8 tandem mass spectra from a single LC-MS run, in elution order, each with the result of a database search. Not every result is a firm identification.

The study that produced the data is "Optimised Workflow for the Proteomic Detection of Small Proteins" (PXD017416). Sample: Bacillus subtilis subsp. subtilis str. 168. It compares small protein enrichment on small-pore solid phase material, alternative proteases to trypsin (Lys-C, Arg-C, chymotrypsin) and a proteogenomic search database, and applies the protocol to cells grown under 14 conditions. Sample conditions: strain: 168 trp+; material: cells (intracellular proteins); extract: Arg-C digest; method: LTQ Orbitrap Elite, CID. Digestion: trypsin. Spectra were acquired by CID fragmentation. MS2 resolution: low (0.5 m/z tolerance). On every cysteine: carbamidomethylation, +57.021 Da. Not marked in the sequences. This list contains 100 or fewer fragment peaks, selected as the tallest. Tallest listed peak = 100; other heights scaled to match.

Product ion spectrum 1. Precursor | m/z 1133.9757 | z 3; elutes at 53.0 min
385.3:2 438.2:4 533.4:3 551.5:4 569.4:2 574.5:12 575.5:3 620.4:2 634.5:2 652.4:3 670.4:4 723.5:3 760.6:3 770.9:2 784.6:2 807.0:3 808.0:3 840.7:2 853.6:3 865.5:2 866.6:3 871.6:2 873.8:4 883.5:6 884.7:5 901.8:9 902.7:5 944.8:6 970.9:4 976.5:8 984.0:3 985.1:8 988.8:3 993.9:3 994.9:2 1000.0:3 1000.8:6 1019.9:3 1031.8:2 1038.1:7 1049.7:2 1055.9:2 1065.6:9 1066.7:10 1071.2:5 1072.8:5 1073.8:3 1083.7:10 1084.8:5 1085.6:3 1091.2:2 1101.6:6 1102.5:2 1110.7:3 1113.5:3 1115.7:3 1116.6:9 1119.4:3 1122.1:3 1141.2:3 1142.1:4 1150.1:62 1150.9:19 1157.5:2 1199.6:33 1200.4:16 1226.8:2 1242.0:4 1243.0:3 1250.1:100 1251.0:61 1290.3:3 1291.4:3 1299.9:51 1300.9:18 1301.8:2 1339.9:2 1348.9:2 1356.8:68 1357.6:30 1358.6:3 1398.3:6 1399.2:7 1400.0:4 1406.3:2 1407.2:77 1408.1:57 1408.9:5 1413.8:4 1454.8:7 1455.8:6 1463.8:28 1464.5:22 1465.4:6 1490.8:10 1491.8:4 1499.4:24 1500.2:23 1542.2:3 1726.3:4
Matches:
#1 TSTIALTNVTVPYALQ(deam)IANKGAVKALADNTALR (0.75)
#2 TSTIALTNVTVPYALQIAN(deam)KGAVKALADNTALR (0.10)
#3 something unlisted (0.15)
Peak annotations for the leading candidate: 574.5 y5 | 760.6 y7 | 944.8 y9 | 1072.8 y10 | 1299.9 y13 | 1150.1 y22^2 | 1199.6 y23^2 | 1250.1 y24^2 | 1407.2 y27^2 | 1463.8 y28^2 | 1499.4 y29^2 | 901.8 b9 | 1065.6 y31-H2O^3 | 385.3 b4-H2O | 569.4 b6-H2O | 670.4 b7-H2O | 784.6 b8-H2O | 1083.7 b11-H2O | 976.5 y28^3 or y19-NH3^2 | 1490.8 y29-H2O^2 or y29-NH3^2 | 575.5 y5 M+1 | 902.7 b9 M+1 | 1073.8 y10 M+1 | 1300.9 y13 M+1

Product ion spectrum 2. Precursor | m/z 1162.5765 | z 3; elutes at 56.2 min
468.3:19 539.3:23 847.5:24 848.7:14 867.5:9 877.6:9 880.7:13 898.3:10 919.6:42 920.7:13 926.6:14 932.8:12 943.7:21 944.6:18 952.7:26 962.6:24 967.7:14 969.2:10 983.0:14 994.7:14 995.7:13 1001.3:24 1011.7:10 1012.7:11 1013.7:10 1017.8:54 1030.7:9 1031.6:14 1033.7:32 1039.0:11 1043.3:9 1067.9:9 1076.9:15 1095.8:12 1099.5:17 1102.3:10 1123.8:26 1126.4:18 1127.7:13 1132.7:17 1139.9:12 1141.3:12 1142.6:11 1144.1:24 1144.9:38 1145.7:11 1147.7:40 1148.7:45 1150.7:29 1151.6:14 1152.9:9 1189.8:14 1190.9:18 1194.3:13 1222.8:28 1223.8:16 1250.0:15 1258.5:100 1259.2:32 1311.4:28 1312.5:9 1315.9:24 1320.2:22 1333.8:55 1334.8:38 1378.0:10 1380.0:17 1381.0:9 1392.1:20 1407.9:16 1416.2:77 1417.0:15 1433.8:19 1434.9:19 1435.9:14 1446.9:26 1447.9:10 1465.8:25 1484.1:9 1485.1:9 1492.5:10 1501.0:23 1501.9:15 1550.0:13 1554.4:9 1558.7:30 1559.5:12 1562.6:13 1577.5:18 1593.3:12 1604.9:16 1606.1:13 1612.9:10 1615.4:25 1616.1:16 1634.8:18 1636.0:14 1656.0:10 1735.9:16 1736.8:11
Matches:
#1 QQIDAVAEDLRPDAVKTGMLWN(deam)ADMIEEVAR (0.70)
#2 something unlisted (0.30)
Peak annotations: 847.5 y7 | 962.6 y8 | 1033.7 y9 | 1148.7 y10 | 1017.8 y18^2 | 1258.5 y22^2 | 1416.2 y25^2 | 1465.8 y26^2 | 1558.7 y28^2 | 1615.4 y29^2 | 1076.9 b20^2 | 1222.8 b11-NH3 | 1311.4 b24-H2O^2 | 848.7 y7 M+1 | 1223.8 b11-NH3 M+1

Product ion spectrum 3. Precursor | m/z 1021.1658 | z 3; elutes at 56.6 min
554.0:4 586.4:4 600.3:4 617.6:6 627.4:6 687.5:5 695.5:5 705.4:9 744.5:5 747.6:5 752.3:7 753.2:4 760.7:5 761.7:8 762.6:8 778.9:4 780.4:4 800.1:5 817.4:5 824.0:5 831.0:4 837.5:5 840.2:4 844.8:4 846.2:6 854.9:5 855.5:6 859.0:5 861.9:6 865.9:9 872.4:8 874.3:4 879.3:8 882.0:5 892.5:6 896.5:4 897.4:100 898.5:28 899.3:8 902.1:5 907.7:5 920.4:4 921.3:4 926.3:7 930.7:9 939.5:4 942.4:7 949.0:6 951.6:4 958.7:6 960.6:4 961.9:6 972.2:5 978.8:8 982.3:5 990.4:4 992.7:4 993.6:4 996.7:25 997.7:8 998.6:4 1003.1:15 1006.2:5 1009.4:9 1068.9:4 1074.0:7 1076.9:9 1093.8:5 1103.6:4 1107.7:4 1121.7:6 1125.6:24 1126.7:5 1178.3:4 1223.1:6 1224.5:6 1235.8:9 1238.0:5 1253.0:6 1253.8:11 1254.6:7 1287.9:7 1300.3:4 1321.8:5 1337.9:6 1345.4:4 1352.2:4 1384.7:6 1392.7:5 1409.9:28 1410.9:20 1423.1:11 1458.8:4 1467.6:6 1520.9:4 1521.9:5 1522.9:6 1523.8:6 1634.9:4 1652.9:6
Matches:
#1 QLMDEYEKTLSSIIGVQQ(deam)VPEEETHR selected as M+1 (0.70)
#2 QLMDEYEKTLSSIIGVQ(deam)QVPEEETHR selected as M+1 (0.10)
#3 something unlisted (0.20)
Peak annotations for the leading candidate: 897.4 y7 | 996.7 y8 | 1125.6 y9 | 1253.8 y10 | 1409.9 y12 | 705.4 y12^2 | 1522.9 y13 | 1076.9 y19^2 | 780.4 b6 | 1235.8 y10-H2O | 898.5 y7 M+1 | 997.7 y8 M+1 | 1126.7 y9 M+1 | 1254.6 y10 M+1 | 1410.9 y12 M+1 | 1523.8 y13 M+1

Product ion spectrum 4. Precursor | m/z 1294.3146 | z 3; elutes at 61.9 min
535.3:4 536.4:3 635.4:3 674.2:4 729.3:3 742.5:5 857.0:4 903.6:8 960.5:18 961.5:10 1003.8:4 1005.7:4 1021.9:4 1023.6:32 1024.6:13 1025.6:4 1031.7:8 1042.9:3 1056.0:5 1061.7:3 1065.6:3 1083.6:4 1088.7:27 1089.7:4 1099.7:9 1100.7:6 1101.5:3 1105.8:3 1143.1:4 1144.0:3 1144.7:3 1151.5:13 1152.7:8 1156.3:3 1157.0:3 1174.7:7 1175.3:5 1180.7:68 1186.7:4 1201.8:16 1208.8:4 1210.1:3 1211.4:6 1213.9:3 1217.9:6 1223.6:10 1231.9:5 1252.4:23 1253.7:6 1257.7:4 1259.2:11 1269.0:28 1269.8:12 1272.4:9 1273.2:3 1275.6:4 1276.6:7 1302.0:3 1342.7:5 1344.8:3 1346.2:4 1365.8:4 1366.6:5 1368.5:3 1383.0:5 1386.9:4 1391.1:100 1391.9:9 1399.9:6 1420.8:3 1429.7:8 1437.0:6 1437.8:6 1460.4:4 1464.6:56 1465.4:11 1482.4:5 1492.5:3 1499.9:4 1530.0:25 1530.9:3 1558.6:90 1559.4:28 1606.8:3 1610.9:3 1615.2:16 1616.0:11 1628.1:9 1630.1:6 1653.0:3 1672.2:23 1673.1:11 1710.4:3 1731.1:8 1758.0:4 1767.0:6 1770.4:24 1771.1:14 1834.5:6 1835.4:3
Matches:
#1 LVEPVNLGMFPFPEISGQ(deam)KGSSEALTGAPEGFMISSR (0.75)
#2 something unlisted (0.25)
Peak annotations: 1023.6 y9 | 1151.5 y11 | 1252.4 y12 | 1653.0 y16 | 1056.0 y21^2 | 1099.7 y22^2 | 1156.3 y23^2 | 1269.0 y25^2 | 1342.7 y26^2 | 1391.1 y27^2 | 1464.6 y28^2 | 1530.0 y29^2 | 1558.6 y30^2 | 1615.2 y31^2 | 1672.2 y32^2 | 1770.4 y34^2 | 1344.8 b12 | 1710.4 b33^2 | 1767.0 b34^2 | 635.4 b6-NH3 | 1083.6 b10-NH3 | 1180.7 y34^3 or b11-NH3 | 1024.6 y9 M+1

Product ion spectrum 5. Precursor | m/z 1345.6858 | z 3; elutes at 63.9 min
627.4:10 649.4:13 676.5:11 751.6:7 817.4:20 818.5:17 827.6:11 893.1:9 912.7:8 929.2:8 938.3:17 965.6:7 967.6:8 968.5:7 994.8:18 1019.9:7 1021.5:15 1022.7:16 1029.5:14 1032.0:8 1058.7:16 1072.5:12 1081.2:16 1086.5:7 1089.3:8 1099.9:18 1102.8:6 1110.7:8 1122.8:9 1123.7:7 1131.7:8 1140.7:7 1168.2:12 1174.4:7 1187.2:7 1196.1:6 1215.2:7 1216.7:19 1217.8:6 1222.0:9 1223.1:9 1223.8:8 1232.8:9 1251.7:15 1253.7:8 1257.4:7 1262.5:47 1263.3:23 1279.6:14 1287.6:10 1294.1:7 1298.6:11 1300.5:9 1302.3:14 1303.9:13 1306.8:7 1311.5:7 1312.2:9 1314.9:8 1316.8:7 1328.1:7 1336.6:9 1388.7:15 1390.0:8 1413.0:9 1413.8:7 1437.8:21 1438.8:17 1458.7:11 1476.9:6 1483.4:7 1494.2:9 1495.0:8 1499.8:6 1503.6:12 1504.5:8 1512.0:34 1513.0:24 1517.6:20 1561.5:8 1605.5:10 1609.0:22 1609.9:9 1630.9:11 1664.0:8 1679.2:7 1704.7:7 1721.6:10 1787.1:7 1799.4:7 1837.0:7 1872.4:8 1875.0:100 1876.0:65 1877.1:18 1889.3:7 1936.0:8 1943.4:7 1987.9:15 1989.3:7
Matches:
#1 AQGEKITVSN(deam)GVLNVPNN(deam)PIIPFIEGDGTGPDIWNAASK (0.40)
#2 AQGEKITVSN(deam)GVLNVPN(deam)NPIIPFIEGDGTGPDIWNAASK (0.35)
#3 AQGEKITVSN(deam)GVLN(deam)VPNNPIIPFIEGDGTGPDIWNAASK (0.10)
#4 AQGEKITVSN(deam)GVLNVPNNPIIPFIEGDGTGPDIWNAASK selected as M+1 (0.10)
Peak annotations for the leading candidate: 676.5 y6 | 1058.7 y10 | 1216.7 y12 | 1388.7 y14 | 1630.9 y16 | 1875.0 y18 | 938.3 y18^2 | 1987.9 y19 | 994.8 y19^2 | 1099.9 y21^2 | 1262.5 y24^2 | 1312.2 y25^2 | 1561.5 y30^2 | 1279.6 y37^3 | 627.4 b6 | 827.6 b8 | 1029.5 b10 | 1086.5 b11 | 1298.6 b13 | 1413.0 b14 | 1512.0 b15 | 1609.0 b16 | 1081.2 b21^2 | 1499.8 y15-H2O | 1253.7 y24-H2O^2 | 1517.6 y15 or b30^2 | 1217.8 y12 M+1 | 1413.8 b14 M+1 | 1513.0 b15 M+1 | 1609.9 b16 M+1 | 1876.0 y18 M+1

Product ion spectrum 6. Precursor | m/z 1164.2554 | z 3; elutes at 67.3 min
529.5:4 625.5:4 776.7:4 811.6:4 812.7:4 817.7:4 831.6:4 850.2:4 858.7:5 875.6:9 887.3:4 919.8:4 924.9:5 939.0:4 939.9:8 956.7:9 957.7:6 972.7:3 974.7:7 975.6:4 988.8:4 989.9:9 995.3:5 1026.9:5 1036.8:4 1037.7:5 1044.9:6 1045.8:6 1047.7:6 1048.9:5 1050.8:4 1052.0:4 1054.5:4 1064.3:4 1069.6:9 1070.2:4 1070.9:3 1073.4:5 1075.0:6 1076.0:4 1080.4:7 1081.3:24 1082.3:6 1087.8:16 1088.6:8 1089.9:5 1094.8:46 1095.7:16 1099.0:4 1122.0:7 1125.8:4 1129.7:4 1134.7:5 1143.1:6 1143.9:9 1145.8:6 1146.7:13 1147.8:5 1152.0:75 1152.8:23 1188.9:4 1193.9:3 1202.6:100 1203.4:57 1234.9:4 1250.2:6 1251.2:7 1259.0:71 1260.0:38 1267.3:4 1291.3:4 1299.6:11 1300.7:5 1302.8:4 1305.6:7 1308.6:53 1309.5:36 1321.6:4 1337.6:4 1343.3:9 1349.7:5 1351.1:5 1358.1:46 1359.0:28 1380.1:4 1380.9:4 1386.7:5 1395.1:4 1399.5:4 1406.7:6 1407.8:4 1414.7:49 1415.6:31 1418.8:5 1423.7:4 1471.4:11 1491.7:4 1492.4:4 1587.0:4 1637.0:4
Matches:
#1 YSPDSIIVVLTN(deam)PVDAMTYAVYKESGFPKER (0.90)
Mods: deamidation on N12; Theoretical neutral mass: 3489.7378 Da; Explained intensity: 48%
Peak annotations: 939.0 y16^2 | 1094.8 y19^2 | 1152.0 y20^2 | 1202.6 y21^2 | 1259.0 y22^2 | 1308.6 y23^2 | 1358.1 y24^2 | 1414.7 y25^2 | 1471.4 y26^2 | 1081.3 y29^3 | 875.6 b8 | 1087.8 b10 | 1143.9 y20-NH3^2 | 1299.6 y23-H2O^2 | 956.7 b9-H2O | 1069.6 b10-H2O | 957.7 b9-H2O M+1 | 1088.6 b10 M+1

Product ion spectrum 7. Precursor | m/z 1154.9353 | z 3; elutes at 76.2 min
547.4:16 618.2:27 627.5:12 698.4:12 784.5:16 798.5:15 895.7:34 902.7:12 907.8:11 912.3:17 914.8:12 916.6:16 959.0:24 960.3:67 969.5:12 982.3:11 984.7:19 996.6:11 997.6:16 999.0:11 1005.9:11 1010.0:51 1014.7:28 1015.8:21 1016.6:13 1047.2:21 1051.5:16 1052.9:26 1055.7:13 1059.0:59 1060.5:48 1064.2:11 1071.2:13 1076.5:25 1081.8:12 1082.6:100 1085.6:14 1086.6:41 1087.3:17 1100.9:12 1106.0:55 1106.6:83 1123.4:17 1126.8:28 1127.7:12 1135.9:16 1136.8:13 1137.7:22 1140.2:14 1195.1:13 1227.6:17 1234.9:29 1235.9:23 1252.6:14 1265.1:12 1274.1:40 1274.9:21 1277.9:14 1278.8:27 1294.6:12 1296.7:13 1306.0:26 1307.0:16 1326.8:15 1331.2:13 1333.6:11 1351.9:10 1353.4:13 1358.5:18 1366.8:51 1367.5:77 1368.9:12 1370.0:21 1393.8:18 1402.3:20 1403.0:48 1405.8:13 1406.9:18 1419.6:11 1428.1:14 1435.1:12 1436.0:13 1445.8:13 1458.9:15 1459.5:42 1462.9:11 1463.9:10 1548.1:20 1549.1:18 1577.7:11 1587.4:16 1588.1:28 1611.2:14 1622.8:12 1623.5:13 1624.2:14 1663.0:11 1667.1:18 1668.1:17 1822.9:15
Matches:
#1 VPTPNVSLVDLVAELNQEVTAEEVNAALKEAAE (0.90)
Mods: none; Theoretical neutral mass: 3461.7777 Da; Explained intensity: 33%; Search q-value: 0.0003
Peak annotations: 547.4 y5 | 916.6 y9 | 1445.8 y14 | 1278.8 y24^2 | 907.8 b9 | 1135.9 b11 | 1234.9 b12 | 1306.0 b13 | 1435.1 b14 | 1548.1 b15 | 895.7 b17^2 | 960.3 b18^2 | 1010.0 b19^2 | 1060.5 b20^2 | 1366.8 b26^2 | 1402.3 b27^2 | 1458.9 b28^2 | 1587.4 b30^2 | 997.6 y10-H2O | 1126.8 y11-H2O | 1326.8 y13-H2O | 1086.6 b21-H2O^2 | 1274.1 b24^2 or y12 | 1127.7 y11-H2O M+1 | 1136.8 b11 M+1 | 1235.9 b12 M+1 | 1307.0 b13 M+1 | 1436.0 b14 M+1 | 1549.1 b15 M+1

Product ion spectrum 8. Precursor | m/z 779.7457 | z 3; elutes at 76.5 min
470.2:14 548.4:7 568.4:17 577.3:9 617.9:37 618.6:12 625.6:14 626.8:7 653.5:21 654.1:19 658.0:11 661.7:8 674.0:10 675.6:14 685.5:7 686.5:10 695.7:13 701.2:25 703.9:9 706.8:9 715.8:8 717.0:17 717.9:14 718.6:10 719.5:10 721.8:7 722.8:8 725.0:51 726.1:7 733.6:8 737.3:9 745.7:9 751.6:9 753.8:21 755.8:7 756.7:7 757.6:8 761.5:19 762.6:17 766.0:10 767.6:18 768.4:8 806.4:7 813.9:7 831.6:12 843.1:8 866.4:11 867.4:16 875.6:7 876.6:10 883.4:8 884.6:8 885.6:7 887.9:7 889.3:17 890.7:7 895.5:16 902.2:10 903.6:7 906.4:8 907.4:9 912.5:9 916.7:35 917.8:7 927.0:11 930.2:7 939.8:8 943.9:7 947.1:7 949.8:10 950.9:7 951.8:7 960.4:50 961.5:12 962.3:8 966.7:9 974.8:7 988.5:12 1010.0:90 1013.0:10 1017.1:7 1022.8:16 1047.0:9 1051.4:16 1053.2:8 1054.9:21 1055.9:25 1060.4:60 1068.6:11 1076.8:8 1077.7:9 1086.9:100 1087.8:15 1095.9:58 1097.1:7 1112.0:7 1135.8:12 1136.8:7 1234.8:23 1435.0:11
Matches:
#1 VPTPNVSLVDLVAELNQEVTAE (0.90)
Mods: none; Theoretical neutral mass: 2336.2111 Da; Explained intensity: 36%; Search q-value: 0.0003
Peak annotations: 548.4 y5 | 903.6 y8 | 907.4 b9 | 1135.8 b11 | 568.4 b11^2 | 1234.8 b12 | 617.9 b12^2 | 653.5 b13^2 | 831.6 b16^2 | 895.5 b17^2 | 960.4 b18^2 | 1010.0 b19^2 | 1060.4 b20^2 | 1095.9 b21^2 | 1086.9 b21-H2O^2 | 1136.8 b11 M+1